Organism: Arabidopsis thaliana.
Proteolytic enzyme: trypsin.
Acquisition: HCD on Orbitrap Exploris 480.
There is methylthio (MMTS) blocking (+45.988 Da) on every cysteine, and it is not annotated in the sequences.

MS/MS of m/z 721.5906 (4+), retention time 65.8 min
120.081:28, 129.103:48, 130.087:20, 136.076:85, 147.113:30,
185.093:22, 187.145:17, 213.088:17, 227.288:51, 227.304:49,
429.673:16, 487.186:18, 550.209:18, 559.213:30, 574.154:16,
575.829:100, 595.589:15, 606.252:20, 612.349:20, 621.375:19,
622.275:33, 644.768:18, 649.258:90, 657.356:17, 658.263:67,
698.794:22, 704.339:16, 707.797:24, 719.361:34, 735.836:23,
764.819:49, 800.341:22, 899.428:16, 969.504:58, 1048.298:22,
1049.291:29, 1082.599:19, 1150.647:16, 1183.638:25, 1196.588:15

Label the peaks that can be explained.
147.113 y1
612.349 y5
969.504 y8
1183.638 y10
606.252 b6
429.673 b8^2+
487.186 b9^2+
559.213 b11^2+
658.263 b13^2+
707.797 b14^2+
764.819 b15^2+
800.341 b16^2+
129.103 y1-18
130.087 y1-17
550.209 b11-18^2+
649.258 b13-18^2+
698.794 b14-18^2+

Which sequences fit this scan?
{"RGSGVCHDDSGPTVNATTIDELHSLQK": "high"}

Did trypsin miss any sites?
Yes: after R1 (1 in all).

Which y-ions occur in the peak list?
y1, y5, y8 and y10.